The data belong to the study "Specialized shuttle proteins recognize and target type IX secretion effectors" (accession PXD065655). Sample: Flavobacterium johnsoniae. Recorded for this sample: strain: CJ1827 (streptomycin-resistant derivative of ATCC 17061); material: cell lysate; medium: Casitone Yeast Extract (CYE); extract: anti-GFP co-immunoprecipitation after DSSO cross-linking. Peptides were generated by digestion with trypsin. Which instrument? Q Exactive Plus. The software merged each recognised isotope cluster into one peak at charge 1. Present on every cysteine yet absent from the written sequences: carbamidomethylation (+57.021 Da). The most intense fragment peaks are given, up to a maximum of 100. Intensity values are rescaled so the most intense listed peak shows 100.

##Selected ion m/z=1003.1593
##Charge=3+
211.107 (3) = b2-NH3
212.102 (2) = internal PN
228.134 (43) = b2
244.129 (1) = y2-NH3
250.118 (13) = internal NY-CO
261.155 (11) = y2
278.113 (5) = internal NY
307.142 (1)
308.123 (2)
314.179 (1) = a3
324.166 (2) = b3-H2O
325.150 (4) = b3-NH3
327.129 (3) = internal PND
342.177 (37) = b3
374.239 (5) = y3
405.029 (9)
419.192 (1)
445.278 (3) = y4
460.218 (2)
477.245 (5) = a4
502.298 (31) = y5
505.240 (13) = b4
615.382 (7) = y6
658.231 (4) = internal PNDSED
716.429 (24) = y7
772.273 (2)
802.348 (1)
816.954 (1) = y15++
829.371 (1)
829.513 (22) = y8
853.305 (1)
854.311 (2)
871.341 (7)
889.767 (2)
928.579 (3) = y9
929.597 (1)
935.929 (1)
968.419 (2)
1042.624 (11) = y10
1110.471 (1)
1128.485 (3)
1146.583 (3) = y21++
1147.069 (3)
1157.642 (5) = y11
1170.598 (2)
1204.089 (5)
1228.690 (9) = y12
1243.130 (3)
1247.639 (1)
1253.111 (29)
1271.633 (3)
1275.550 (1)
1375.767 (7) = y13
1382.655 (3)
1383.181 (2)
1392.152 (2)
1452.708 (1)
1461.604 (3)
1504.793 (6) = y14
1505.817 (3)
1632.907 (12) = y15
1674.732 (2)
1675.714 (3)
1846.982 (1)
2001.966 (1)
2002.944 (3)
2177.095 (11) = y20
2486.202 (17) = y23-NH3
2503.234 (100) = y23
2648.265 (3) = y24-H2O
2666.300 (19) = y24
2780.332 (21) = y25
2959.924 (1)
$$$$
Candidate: NINYPNDSEDNVKEFADNVITIGAINK
Reliability: 0.99
Mods: none
Molecular formula: C130H203N35O47
Monoisotopic mass: 3006.4571 Da
Share of listed intensity explained: 81%
Bond coverage: 19 of 26
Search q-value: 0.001
Taxon: Flavobacterium johnsoniae